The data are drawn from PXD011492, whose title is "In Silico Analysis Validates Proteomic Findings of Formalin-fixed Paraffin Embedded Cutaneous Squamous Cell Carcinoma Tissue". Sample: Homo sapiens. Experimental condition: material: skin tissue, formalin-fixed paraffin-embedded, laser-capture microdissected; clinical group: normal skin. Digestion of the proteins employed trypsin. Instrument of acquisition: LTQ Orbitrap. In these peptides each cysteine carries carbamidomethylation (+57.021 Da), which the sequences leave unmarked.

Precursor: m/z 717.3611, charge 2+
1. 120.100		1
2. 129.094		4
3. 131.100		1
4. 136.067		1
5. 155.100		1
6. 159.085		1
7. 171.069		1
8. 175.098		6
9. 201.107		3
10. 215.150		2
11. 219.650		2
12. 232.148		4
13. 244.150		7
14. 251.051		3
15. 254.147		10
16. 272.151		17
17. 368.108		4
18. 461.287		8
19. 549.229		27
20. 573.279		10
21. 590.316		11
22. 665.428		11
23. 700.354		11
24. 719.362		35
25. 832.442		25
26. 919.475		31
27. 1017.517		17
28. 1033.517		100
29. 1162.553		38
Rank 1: ASLENSLEETKGR
Conf.: high, 99%
Modifications: none
Error: -5.7 ppm
Bond coverage: 7 of 12
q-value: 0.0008
Order taken from the database: A1-L3, T10-R13
Interpreted peaks: 254.147 [b3-18]; 272.151 [b3]; 461.287 [y4]; 590.316 [y5]; 719.362 [y6]; 832.442 [y7]; 919.475 [y8]; 1033.517 [y9]; 1162.553 [y10]